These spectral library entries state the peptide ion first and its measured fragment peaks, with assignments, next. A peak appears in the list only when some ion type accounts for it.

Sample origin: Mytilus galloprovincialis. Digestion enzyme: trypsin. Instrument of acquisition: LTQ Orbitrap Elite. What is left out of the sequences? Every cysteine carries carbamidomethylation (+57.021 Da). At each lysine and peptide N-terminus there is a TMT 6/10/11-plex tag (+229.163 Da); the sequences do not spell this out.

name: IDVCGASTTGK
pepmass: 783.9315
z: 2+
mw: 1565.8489
230.170[100](whole tag)  458.281[90](b2)  850.484[38](y7)  1010.517[38](y8)
1224.608[37](y10)  1109.577[30](y9)  845.437[28](b6)  315.260[23](a1)
433.296[22](y2)  1566.851[20](parent)  343.254[18](b1)  722.424[18](y5)
774.401[17](b5)  557.350[16](b3)  717.378[15](b4)  635.393[13](y4)
376.277[12](y1)  534.347[12](y3)  817.446[12](a6)  904.476[9](a7)
932.469[9](b7)  529.355[9](a3)  1015.512[8](b8-H2O)  689.384[8](a4)
1033.527[7](b8)  1091.566[6](y9-H2O)  793.467[5](y6)  704.419[4](y5-H2O)
Match probability: 99%

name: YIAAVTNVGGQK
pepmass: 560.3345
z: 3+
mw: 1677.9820
648.392[100](b4)  618.379[54](y4)  577.356[48](b3)  230.170[42](whole tag)
747.458[36](b5)  136.075[34](Imm-Y)  376.277[27](y1)  848.512[25](b6)
393.234[16](b1)  506.319[15](b2)  365.240[12](a1)  507.305[11](y8-H2O 2+)
Match probability: 99%